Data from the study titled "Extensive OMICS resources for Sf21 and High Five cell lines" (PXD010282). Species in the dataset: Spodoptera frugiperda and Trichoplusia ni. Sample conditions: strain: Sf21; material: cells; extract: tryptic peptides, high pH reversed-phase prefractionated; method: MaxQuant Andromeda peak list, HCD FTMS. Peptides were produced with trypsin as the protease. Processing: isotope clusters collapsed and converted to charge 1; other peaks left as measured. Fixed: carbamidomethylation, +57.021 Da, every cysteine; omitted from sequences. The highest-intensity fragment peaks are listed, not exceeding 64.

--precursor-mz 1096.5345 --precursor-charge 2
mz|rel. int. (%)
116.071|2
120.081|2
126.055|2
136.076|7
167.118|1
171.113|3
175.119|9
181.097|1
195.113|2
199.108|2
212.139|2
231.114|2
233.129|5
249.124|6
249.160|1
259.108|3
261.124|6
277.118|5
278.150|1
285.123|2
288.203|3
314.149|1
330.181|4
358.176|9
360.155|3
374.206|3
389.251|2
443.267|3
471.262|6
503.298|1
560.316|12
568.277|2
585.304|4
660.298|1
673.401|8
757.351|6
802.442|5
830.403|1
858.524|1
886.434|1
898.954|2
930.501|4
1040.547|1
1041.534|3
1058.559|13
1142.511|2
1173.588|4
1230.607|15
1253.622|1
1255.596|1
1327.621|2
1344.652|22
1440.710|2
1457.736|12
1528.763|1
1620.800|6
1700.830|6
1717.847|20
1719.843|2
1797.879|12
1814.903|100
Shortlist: {"EFTPPYLNGDQQEIGNTIR": "99%"}
Formula: C96H146N26O33
Calculated mass: 2191.0546 Da
Explained intensity: 89%
Backbone bonds with an ion: 17 of 18
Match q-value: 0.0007
From protein: Alpha-ketoglutarate-dependent dioxygenase alkB homolog 4 isoform X1 (LOC118266777, A0A9R0D0S6)
Protein positions: 285-303
Order not shown by the fragments: E1-F2
Peak annotations: 120.081 imm(F), 136.076 imm(Y), 167.118 internal PP-CO, 171.113 internal IG, 175.119 y1, 181.097 internal TP-H2O, 195.113 internal PP, 199.108 internal TP, 233.129 internal PY-CO, 249.124 a2, 259.108 b2-H2O, 261.124 internal PY, 277.118 b2, 288.203 y2, 358.176 internal PPY, 360.155 b3-H2O, 374.206 internal PYL, 389.251 y3, 471.262 internal PPYL, 503.298 y4, 560.316 y5, 585.304 internal PPYLN, 660.298 internal PYLNGD, 673.401 y6, 802.442 y7, 830.403 b7-H2O, 898.954 y16-H2O²⁺, 930.501 y8, 1040.547 y9-H2O, 1041.534 y9-NH3, 1058.559 y9, 1173.588 y10, 1230.607 y11, 1327.621 y12-NH3, 1344.652 y12, 1440.710 y13-NH3, 1457.736 y13, 1620.800 y14, 1700.830 y15-NH3, 1717.847 y15, 1797.879 y16-NH3, 1814.903 y16